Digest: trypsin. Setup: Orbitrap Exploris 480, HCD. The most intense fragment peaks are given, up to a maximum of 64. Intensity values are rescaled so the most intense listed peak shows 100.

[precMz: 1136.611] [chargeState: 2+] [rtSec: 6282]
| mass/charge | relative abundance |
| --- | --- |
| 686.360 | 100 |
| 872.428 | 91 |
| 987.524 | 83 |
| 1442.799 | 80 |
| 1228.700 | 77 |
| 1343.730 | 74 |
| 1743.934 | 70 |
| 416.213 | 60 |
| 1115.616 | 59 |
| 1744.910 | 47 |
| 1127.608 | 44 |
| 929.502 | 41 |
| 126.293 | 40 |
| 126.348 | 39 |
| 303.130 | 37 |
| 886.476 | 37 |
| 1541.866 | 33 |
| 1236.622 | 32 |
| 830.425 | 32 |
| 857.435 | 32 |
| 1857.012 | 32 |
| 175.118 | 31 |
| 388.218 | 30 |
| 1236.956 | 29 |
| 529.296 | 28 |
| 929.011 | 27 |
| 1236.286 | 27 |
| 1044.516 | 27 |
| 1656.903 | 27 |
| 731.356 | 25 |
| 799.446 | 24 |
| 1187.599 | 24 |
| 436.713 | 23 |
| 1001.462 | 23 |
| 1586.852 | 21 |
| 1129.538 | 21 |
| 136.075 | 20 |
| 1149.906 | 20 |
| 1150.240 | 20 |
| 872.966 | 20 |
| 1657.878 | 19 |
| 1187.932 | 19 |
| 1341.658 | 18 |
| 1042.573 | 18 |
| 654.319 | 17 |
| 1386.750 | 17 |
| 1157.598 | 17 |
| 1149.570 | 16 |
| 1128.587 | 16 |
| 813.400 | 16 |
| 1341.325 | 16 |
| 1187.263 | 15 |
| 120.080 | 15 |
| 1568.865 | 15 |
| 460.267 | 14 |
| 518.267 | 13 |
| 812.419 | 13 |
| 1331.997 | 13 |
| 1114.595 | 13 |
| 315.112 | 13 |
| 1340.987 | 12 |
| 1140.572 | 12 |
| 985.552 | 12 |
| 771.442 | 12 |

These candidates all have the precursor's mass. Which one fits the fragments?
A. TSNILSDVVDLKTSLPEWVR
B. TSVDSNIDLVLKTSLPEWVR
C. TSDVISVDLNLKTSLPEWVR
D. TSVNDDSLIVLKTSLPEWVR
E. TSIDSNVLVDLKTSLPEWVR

A - TSNILSDVVDLKTSLPEWVR. Matching b and y ions: 28 for A, 13 for B, 13 for C, 13 for D and 17 for E.

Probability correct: 99%
Peak identities: 175.118 (y1), 303.130 (b3), 388.218 (a4), 416.213 (b4), 460.267 (y3), 529.296 (b5), 686.360 (y5), 731.356 (b7), 771.442 (y13^2+), 799.446 (y6), 812.419 (b8-H2O), 813.400 (b8-NH3), 830.425 (b8), 886.476 (y7), 929.011 (y16^2+), 929.502 (b9), 985.552 (y17^2+), 987.524 (y8), 1042.573 (y18^2+), 1044.516 (b10), 1115.616 (y9), 1127.608 (prec-H2O^2+), 1140.572 (b11-NH3), 1157.598 (b11), 1228.700 (y10), 1343.730 (y11), 1386.750 (b13), 1442.799 (y12), 1541.866 (y13), 1568.865 (b15-H2O), 1586.852 (b15), 1656.903 (y14), 1743.934 (y15), 1857.012 (y16)